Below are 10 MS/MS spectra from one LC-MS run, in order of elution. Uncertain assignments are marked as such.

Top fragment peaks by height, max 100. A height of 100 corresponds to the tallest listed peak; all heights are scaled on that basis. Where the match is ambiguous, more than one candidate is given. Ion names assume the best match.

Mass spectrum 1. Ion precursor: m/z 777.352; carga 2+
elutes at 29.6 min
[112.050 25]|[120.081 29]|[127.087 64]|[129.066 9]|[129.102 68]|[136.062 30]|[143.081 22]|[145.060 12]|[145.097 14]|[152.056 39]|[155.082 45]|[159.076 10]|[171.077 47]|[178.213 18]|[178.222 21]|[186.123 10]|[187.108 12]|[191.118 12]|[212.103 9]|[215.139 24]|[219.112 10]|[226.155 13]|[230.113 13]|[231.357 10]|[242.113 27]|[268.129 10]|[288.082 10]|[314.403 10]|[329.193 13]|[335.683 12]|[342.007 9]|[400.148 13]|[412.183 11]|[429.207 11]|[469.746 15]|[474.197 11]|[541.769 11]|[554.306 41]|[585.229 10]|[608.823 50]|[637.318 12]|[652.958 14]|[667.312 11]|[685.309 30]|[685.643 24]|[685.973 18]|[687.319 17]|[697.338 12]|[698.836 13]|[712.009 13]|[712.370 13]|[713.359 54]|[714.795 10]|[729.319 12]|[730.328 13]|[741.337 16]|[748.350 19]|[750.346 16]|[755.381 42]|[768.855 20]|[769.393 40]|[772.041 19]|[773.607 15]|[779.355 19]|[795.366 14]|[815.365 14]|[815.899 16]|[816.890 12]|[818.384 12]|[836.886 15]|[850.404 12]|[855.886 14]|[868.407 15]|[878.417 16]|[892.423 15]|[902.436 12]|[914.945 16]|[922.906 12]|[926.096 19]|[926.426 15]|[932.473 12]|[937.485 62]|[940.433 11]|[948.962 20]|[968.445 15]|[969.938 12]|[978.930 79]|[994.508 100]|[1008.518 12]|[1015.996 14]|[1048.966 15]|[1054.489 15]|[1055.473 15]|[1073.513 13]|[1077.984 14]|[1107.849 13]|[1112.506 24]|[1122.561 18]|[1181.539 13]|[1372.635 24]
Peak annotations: nothing assigned
Proposed peptide: unknown
Observed mass: 1552.689 Da

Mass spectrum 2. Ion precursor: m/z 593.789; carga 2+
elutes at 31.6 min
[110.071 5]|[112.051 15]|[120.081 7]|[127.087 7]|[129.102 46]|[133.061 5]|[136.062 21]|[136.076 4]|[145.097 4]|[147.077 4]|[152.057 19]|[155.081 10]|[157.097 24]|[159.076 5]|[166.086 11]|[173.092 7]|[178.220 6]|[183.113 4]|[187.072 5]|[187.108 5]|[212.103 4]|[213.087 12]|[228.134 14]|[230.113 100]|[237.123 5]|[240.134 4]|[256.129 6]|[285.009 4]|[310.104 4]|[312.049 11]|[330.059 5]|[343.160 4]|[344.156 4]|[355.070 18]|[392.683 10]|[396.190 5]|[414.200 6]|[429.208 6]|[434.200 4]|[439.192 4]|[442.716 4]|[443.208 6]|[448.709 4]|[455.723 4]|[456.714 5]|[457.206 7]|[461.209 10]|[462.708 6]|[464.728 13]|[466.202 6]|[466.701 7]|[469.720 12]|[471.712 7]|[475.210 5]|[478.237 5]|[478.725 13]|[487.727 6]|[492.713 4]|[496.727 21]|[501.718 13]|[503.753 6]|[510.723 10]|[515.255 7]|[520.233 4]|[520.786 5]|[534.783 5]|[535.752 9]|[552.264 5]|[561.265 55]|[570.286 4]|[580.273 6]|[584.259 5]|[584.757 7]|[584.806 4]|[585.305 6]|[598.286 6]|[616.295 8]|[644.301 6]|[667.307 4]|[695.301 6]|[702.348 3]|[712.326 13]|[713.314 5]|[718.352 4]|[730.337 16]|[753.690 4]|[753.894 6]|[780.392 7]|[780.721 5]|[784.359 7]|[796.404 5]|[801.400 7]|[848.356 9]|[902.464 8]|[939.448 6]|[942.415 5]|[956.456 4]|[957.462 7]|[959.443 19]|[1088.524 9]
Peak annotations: 133.061 is y1 +N, 230.113 is y2 +P, 344.156 is y3 +N, 959.443 is y10, 157.097 is b2 +GV, 228.134 is b3 +A, 570.286 is b7, 957.462 is b11, 212.103 is y2-H2O, 213.087 is y2-NH3, 942.415 is y10-NH3, 939.448 is b11-H2O, 129.102 is a2, 256.129 is int(PGT), 343.160 is int(PGTS), 414.200 is int(TTNP)
Proposed peptide: GVAPGTSATTNPN (0.95)
Theoretical neutral mass: 1185.5626 Da
From protein: Phosphoenolpyruvate carboxykinase [GTP], mitochondrial (PCK2, Q16822)
Position in protein: 352-364
Observed mass: 1185.563 Da
Residues whose order the peaks leave open: G1-V2, P4-S7, A8-T10

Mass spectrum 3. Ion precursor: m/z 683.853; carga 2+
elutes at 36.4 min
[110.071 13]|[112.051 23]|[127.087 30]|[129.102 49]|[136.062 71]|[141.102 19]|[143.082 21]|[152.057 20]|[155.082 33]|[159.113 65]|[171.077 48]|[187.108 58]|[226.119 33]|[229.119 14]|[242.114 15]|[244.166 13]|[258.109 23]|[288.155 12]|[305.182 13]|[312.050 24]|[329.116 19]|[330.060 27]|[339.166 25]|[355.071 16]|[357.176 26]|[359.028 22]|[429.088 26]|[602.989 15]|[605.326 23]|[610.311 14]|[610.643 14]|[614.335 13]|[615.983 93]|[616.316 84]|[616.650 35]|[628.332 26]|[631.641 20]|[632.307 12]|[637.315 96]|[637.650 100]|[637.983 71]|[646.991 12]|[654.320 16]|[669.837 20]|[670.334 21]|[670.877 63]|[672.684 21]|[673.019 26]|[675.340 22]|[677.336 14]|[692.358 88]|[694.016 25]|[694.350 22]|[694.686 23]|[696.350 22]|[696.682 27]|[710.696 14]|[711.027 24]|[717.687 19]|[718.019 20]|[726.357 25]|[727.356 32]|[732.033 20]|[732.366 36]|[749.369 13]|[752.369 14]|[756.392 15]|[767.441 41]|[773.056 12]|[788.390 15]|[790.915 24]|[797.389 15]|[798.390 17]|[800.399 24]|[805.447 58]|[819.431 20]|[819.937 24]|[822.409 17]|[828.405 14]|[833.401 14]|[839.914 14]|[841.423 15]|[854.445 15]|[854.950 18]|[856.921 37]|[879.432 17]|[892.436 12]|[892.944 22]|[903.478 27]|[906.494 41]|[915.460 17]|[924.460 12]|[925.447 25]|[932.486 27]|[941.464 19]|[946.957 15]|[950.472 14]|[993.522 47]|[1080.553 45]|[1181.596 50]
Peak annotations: nothing assigned
Proposed peptide: no confident match
Observed mass: 1365.691 Da

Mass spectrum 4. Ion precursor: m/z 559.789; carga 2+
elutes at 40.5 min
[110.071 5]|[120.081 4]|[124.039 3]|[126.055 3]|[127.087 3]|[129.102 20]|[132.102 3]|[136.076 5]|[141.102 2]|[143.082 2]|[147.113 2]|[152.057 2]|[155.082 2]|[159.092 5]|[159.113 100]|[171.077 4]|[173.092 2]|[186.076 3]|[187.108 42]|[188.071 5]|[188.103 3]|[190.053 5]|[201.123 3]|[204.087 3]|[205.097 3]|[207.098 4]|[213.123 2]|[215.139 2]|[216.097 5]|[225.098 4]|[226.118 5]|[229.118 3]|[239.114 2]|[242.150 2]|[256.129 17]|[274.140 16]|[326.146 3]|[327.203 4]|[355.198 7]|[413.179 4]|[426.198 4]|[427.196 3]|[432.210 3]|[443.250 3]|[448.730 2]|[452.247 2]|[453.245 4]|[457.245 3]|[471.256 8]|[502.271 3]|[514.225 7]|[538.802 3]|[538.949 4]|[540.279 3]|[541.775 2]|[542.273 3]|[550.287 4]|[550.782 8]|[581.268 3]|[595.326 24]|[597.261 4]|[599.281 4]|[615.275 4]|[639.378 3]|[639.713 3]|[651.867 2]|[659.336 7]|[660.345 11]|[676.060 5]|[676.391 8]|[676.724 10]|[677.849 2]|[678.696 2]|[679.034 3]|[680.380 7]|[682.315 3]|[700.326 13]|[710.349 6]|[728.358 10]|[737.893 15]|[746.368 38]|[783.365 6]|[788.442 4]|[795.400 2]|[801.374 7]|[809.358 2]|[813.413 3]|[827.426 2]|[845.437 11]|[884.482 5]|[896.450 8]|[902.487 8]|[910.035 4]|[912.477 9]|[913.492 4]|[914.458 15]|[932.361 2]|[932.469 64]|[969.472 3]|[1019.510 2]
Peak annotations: 132.102 is y1 +I, 471.256 is y4 +HTT, 659.336 is y6 +TS, 746.368 is y7 +S, 845.437 is y8 +V, 932.469 is y9 +S, 187.108 is b2 +SV, 274.140 is b3 +S, 215.139 is y2-H2O, 453.245 is y4-H2O, 540.279 is y5-H2O, 728.358 is y7-H2O, 827.426 is y8-H2O, 914.458 is y9-H2O, 256.129 is b3-H2O, 355.198 is b4-H2O, 969.472 is b10-H2O, 159.113 is a2, 550.782 is precursor-H2O^2, 225.098 is int(SH), 239.114 is int(HT), 326.146 is int(TSH), 413.179 is int(STSH), 427.196 is int(TSHT), 110.071 is imm(H)
Proposed peptide: SVSVSTSHTTI (0.98)
Theoretical neutral mass: 1117.5615 Da
From protein: Keratin, type II cytoskeletal 1 (KRT1, P04264)
Position in protein: 502-512
Observed mass: 1117.563 Da
Residues whose order the peaks leave open: S1-V2, T6-S7, H8-T10

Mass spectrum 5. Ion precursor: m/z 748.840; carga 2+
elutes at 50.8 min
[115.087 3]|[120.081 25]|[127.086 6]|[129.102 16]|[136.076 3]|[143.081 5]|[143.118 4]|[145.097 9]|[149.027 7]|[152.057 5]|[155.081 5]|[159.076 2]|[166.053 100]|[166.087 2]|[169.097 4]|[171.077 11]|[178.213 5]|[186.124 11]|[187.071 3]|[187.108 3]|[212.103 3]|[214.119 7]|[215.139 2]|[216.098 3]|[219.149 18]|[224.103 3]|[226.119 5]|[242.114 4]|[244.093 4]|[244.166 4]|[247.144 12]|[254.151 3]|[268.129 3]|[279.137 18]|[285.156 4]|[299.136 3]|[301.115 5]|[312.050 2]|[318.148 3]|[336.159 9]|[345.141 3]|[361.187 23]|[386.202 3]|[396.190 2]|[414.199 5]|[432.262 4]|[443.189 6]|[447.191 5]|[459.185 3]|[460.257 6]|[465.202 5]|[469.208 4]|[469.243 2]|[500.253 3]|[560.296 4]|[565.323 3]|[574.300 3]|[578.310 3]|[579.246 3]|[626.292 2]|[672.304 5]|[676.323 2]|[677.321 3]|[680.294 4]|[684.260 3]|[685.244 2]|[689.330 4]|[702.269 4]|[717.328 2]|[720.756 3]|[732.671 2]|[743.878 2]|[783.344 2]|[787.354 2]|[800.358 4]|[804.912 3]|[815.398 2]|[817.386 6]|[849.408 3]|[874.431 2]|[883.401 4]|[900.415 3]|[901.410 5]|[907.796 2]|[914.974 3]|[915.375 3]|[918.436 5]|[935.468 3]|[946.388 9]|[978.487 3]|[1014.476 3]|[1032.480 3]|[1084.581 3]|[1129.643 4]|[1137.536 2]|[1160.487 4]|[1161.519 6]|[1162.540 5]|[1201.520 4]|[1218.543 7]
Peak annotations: nothing assigned
Proposed peptide: unassigned
Observed mass: 1495.665 Da

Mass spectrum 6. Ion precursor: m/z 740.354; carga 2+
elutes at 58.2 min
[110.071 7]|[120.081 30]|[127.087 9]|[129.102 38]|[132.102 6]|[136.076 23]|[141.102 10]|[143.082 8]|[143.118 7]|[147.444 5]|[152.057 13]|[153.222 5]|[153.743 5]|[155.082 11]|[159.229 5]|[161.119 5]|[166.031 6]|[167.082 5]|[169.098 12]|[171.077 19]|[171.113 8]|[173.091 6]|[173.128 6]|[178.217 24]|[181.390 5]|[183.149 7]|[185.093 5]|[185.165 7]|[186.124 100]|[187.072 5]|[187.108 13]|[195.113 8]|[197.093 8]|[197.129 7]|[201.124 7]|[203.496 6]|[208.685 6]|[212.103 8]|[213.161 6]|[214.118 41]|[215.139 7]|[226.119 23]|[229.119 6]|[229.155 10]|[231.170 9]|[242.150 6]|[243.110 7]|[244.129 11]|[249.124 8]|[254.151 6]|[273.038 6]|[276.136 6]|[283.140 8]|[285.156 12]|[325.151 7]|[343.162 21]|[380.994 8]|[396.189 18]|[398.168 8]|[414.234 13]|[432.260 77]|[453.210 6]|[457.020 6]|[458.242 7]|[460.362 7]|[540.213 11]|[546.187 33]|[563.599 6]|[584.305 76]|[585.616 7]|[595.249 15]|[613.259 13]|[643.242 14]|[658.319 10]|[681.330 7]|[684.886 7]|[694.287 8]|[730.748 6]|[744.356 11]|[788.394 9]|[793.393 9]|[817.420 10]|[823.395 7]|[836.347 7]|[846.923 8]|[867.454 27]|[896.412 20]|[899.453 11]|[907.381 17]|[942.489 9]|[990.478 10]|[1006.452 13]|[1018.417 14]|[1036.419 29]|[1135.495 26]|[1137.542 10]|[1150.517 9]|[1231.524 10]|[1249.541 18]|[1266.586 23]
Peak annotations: 132.102 is y1 +L, 231.170 is y2 +V, 990.478 is y9, 1137.542 is y10 +F, 1266.586 is y11 +E, 214.118 is b2 +NV, 343.162 is b3 +E, 1249.541 is b11, 213.161 is y2-H2O, 197.093 is b2-NH3, 325.151 is b3-H2O, 1231.524 is b11-H2O, 186.124 is a2, 414.234 is int(DKAV), 120.081 is imm(F)
Proposed peptide: NVEFDDSQDKAVL (0.85)
Theoretical neutral mass: 1478.6889 Da
From protein: Carbonic anhydrase 2 (CA2, P00918)
Position in protein: 67-79
Observed mass: 1478.693 Da
Residues whose order the peaks leave open: N1-V2, D5-A11

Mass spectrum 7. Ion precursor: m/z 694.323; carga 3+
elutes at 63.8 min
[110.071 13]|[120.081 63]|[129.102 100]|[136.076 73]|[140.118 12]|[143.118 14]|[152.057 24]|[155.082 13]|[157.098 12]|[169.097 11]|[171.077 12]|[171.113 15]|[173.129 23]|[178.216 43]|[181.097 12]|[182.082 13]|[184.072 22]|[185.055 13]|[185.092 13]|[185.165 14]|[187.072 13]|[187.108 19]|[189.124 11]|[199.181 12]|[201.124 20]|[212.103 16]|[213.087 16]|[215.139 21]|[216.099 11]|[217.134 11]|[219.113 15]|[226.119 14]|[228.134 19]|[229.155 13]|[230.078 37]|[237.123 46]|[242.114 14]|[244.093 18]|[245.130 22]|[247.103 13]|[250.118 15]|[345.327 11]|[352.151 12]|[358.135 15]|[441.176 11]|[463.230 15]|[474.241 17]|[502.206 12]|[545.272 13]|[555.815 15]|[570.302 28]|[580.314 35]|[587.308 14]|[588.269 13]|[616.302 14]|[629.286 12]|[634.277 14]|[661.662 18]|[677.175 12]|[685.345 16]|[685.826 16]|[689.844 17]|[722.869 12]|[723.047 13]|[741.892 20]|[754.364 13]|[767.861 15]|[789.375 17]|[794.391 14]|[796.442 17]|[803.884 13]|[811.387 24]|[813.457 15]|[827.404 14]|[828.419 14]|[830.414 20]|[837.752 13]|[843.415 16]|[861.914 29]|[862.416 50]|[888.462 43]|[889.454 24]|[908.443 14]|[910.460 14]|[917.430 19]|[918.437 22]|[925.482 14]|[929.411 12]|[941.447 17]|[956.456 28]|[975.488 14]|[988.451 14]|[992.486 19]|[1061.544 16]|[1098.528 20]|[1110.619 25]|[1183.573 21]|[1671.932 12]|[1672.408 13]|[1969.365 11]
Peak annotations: nothing assigned
Proposed peptide: not identified
Observed mass: 2079.947 Da

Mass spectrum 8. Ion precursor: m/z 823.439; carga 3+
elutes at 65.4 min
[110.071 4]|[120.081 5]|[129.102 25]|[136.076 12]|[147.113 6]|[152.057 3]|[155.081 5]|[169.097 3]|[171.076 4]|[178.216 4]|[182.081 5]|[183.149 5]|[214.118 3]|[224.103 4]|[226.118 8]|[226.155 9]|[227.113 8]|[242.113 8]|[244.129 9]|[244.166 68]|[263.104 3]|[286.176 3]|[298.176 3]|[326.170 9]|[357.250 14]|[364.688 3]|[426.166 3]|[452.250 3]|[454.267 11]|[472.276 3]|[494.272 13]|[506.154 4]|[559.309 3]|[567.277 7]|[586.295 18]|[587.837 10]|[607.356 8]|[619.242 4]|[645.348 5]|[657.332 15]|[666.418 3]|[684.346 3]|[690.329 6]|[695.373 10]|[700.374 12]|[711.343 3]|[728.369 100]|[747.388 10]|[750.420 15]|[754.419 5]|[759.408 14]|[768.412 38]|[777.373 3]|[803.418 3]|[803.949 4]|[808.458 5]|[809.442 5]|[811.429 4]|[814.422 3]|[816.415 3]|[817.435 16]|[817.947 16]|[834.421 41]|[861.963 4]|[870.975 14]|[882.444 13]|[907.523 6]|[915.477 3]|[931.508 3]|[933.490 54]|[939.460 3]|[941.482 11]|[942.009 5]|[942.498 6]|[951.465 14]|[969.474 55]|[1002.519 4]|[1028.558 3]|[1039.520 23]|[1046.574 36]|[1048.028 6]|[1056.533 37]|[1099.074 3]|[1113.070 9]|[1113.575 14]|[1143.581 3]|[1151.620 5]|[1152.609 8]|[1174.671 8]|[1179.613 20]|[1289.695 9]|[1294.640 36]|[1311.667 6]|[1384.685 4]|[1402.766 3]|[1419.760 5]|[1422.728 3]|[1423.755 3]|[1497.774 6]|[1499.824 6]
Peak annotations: nothing assigned
Proposed peptide: unidentified
Observed mass: 2467.295 Da

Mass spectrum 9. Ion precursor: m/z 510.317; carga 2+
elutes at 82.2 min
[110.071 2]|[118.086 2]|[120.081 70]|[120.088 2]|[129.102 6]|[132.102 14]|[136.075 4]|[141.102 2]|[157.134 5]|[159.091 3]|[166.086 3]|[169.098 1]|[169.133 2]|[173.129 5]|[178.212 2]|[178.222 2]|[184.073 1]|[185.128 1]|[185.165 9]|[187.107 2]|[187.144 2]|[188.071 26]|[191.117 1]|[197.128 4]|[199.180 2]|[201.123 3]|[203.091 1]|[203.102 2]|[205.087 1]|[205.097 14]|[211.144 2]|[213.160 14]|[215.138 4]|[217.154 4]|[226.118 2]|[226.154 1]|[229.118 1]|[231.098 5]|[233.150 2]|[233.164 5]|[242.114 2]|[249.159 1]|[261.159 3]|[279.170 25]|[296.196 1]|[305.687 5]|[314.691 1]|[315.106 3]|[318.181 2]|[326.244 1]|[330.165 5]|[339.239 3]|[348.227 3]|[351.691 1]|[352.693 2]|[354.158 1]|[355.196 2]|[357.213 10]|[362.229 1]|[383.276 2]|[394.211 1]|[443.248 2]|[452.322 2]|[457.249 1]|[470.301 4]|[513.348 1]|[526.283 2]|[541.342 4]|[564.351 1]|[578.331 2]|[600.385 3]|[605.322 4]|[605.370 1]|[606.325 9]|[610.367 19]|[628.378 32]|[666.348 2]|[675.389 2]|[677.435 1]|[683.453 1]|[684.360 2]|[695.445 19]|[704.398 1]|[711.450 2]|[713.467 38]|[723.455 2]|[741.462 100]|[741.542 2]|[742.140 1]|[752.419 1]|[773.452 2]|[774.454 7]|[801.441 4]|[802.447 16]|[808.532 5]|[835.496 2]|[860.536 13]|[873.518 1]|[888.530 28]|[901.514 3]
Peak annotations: 132.102 is y1 +L, 279.170 is y2 +F, 383.276 is b3 +RLI, 541.342 is b5 +SA, 628.378 is b6 +S, 314.691 is b6^2, 741.462 is b7 +L, 888.530 is b8 +F, 261.159 is y2-H2O, 610.367 is b6-H2O, 305.687 is b6-H2O^2, 723.455 is b7-H2O, 362.229 is b7-H2O^2, 513.348 is a5, 600.385 is a6, 713.467 is a7, 860.536 is a8, 173.129 is int(IS-CO), 201.123 is int(IS), 120.081 is imm(F)
Proposed peptide: RLISASLFL (0.95)
Theoretical neutral mass: 1018.6175 Da
Observed mass: 1018.619 Da
Residues whose order the peaks leave open: R1-I3, S4-A5

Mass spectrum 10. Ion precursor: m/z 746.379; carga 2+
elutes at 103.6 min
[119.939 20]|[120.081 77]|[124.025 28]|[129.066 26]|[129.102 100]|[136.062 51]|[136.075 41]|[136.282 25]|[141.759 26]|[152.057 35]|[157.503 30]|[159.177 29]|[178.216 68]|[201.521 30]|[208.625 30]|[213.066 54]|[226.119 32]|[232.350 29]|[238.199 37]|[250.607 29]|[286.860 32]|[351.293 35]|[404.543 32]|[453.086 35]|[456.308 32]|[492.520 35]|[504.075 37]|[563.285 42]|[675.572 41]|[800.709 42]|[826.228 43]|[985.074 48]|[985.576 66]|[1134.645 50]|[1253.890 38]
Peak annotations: nothing assigned
Proposed peptide: no reliable match
Observed mass: 1490.743 Da

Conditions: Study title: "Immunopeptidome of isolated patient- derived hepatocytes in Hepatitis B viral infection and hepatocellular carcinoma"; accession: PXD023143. The biological material was derived from Homo sapiens. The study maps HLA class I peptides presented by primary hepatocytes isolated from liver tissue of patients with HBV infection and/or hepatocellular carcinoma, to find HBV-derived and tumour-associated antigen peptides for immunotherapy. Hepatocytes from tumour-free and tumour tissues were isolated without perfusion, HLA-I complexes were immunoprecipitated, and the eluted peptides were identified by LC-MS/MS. The sample: extract: HLA-I bound peptides (immunoprecipitation). Take into account that no protease digestion was applied to these peptides. Run on Orbitrap Fusion Lumos, fragmented with HCD.